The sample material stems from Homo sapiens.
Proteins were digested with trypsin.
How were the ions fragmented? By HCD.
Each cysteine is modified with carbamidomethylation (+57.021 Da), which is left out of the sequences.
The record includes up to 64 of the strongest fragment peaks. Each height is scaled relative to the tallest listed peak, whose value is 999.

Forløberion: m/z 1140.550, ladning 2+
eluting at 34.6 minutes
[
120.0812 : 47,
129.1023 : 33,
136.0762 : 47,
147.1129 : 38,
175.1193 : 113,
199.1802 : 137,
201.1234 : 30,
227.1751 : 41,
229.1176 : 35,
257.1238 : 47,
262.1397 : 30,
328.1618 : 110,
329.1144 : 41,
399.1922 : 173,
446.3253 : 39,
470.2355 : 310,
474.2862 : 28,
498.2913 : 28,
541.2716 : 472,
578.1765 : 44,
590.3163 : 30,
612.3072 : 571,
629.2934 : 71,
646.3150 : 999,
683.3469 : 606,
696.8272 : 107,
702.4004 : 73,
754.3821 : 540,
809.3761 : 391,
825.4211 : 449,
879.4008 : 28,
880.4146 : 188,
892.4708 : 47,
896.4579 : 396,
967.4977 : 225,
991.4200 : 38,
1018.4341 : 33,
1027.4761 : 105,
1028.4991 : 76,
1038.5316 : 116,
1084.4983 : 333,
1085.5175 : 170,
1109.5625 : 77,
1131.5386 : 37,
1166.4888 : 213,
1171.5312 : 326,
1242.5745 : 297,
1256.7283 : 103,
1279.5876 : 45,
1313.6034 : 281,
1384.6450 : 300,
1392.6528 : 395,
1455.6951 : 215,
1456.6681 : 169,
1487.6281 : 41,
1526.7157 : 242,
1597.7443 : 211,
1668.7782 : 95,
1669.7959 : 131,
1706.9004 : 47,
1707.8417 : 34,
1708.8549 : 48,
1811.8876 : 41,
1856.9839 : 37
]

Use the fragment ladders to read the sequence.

Neutral precursor mass: 2279.085 Da, from m/z 1140.550 at charge 2+.

y ladder from the C-terminus, baseline water + proton = 19.018:
y1 175.1193: +156.1015 = R
y(n) 646.3150: +471.1957 = residues left unassigned
y(n) 809.3761: +163.0611 = Y
y(n) 880.4146: +71.0385 = A
y(n) 1027.4761: +147.0615 = F
y(n) 1084.4983: +57.0222 = G
y(n) 1171.5312: +87.0329 = S
y(n) 1242.5745: +71.0433 = A
y(n) 1313.6034: +71.0289 = A
y(n) 1384.6450: +71.0416 = A
y(n) 1455.6951: +71.0501 = A
y(n) 1526.7157: +71.0206 = A
y(n) 1597.7443: +71.0286 = A
y(n) 1668.7782: +71.0339 = A
How far from the last y ion to MH+? 611.31 = residues left unassigned

b-ion ladder, read starting at the N-terminus, from a single proton (1.007):
b(n) 257.1238: +256.1165 = a mass that would fit Q + Q
b(n) 328.1618: +71.0380 = A
b(n) 399.1922: +71.0304 = A
b(n) 470.2355: +71.0433 = A
b(n) 541.2716: +71.0361 = A
b(n) 612.3072: +71.0356 = A
b(n) 683.3469: +71.0397 = A
b(n) 754.3821: +71.0352 = A
b(n) 825.4211: +71.0390 = A
b(n) 896.4579: +71.0368 = A
b(n) 967.4977: +71.0398 = A
b(n) 1038.5316: +71.0339 = A
b(n) 1109.5625: +71.0309 = A

Putting the steps together: [256.1165]AAAAAAAAAAAASGFAY[471.1957]R. This is not a full sequence.

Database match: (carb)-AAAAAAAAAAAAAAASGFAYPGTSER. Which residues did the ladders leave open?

- (carb)-AAA: calculated 256.117, observed 256.1165
- PGTSE: calculated 471.197, observed 471.1957
Whole peptide: calculated 2279.093 Da, measured 2279.085.

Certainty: firm
Ion assignments: [(646.3150, "y6"), (683.3469, "b9"), (612.3072, "b8"), (754.3821, "b10"), (541.2716, "b7"), (825.4211, "b11"), (896.4579, "b12"), (809.3761, "y7"), (1084.4983, "y10"), (1171.5312, "y11"), (470.2355, "b6"), (1384.6450, "y14"), (1242.5745, "y12"), (1313.6034, "y13"), (1526.7157, "y16"), (967.4977, "b13"), (1455.6951, "y15"), (1597.7443, "y17"), (880.4146, "y8"), (399.1922, "b5"), (1669.7959, "y18 iso1"), (1038.5316, "b14"), (175.1193, "y1"), (328.1618, "b4"), (1027.4761, "y9"), (1668.7782, "y18"), (1109.5625, "b15"), (629.2934, "y6-NH3"), (120.0812, "imm F"), (257.1238, "b3"), (136.0762, "imm Y"), (1131.5386, "parent-H2O++")]